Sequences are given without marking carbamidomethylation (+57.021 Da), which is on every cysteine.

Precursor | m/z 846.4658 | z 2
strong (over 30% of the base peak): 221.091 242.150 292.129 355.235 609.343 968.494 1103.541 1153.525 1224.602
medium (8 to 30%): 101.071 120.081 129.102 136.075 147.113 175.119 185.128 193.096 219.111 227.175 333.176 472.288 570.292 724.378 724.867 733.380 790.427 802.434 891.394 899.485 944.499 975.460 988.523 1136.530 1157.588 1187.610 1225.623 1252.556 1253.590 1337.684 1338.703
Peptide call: ILQLAGQPFDHSPIR
Estimated probability: 0.99
PTMs: none | Elemental formula: C77H122N22O21 | Calculated mass: 1690.9155 Da | Error: +0.9 ppm | Cleavages seen: 8 of 14 | Order not shown by the fragments: A5-Q7, P8-F9, S12-I14
Fragment annotation:
- 101.071: Q immonium
- 120.081: F immonium
- 175.119: y1
- 227.175: b2
- 242.150: internal-LAG
- 355.235: b3
- 472.288: y4
- 609.343: y5
- 724.378: y6
- 724.867: y13-17(2+)
- 733.380: y13(2+)
- 968.494: y8
- 1136.530: y10-17
- 1224.602: y11
- 1337.684: y12

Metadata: Experimental condition: run type: standard. Acquired with HCD fragmentation. Material: synthetic peptides.